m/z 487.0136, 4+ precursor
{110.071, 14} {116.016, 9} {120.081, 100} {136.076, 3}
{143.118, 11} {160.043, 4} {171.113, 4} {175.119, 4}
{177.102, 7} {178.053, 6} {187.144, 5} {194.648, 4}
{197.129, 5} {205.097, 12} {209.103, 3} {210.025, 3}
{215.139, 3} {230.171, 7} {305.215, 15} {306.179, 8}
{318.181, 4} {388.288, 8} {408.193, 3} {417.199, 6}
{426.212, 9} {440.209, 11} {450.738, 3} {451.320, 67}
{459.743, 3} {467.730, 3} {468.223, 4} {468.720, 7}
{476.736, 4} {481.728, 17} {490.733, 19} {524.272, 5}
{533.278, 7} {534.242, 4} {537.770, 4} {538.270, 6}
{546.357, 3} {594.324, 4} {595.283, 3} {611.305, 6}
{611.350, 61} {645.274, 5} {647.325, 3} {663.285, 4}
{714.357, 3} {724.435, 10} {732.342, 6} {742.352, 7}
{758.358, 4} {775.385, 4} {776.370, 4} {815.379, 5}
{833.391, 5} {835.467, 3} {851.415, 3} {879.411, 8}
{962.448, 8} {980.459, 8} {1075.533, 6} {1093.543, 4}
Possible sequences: {"FGLESHAHTIQIC(+57.02)K(+304.21)": "99%"}
Modifications: carbamidomethylation on C13 and a TMTpro tag on K14
Monoisotopic mass: 1944.0212 Da
Share of listed intensity explained: 74%
Bonds covered: 9 of 13
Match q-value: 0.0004
Residues the ladder does not order: F1-G2, E4-A7
Annotation: imm. F 120.081, y1 451.320, y2 611.350, b9 2+ 490.733, b9-H2O 2+ 481.728, cleaved tag 305.215, imm. H 110.071, b2 205.097, b8 2+ 440.209, internal-GL-CO 143.118, y3 724.435, b9-H2O 962.448, y2 2+ 306.179, b9 980.459, b8 879.411, a2 177.102, b7 742.352, b10-H2O 2+ 538.270, b11 2+ 611.305, b10-H2O 1075.533, internal-TI-H2O 197.129, internal-TI-CO 187.144, internal-GL 171.113, b10 1093.543, y2-NH3 594.324, b3 318.181, internal-TI 215.139, a8 851.415, a7 714.357, internal-HA 209.103, y4-NH3 835.467

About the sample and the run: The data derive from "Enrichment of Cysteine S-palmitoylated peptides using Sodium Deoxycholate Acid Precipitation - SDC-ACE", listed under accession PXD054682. Species in the dataset: Acyrthosiphon pisum and Mus musculus. Conditions of this sample: material: tissue membrane protein fraction (pooled TMT mix of six tissues); tmt channels: kidney, heart, brain, liver, brown adipose tissue, white adipose tissue (2 replicates each), tissue mixture; extract: SDC-ACE enriched de-palmitoylated peptides; method: TMTpro labelling, high pH RP fractionation, Orbitrap Exploris 480, HCD; fraction: high pH fraction 05. Proteolytic enzyme: trypsin. Precursor fragmentation: HCD.